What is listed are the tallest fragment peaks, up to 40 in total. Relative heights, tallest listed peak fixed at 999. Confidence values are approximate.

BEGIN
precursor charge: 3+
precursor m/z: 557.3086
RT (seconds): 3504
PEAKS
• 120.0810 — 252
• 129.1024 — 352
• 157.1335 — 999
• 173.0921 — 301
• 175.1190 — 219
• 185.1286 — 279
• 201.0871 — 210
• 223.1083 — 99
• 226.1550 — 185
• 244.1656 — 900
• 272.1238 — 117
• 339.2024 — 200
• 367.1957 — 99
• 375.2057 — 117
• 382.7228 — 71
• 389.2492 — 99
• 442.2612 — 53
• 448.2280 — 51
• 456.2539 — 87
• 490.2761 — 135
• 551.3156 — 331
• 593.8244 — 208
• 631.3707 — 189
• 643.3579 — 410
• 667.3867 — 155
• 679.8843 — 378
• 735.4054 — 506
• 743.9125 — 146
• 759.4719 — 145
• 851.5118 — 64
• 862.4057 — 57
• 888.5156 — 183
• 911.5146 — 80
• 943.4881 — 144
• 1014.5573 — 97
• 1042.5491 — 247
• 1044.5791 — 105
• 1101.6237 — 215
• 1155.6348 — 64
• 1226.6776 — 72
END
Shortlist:
#1 EAAIVSRPLNPFMPK (confidence 99%)
Modifications: none; Elemental formula: C76H124N20O20S; Calculated mass: 1668.9021 Da; Matched intensity: 35%; Protein: Nitric oxide synthase-interacting protein (Nosip, Q9D6T0); Protein positions: 118-132; Measured neutral mass: 1668.904 Da; Order taken from the database: E1-A2, S6-F12, P14-K15
Marked peaks:
- 120.0810: immonium F
- 129.1024: y1-H2O+
- 173.0921: a2+
- 201.0871: b2+
- 226.1550: y2-H2O+
- 244.1656: y2+
- 272.1238: b3+
- 375.2057: y3+
- 593.8244: y10++
- 643.3579: y11++

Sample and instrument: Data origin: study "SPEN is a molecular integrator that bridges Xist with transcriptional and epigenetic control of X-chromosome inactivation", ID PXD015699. The sample material stems from Mus musculus. Sample conditions: material: nuclear extract; extract: GFP-trap immunoprecipitate. Cleaved with trypsin. How were the spectra acquired? On Q Exactive HF-X, using HCD.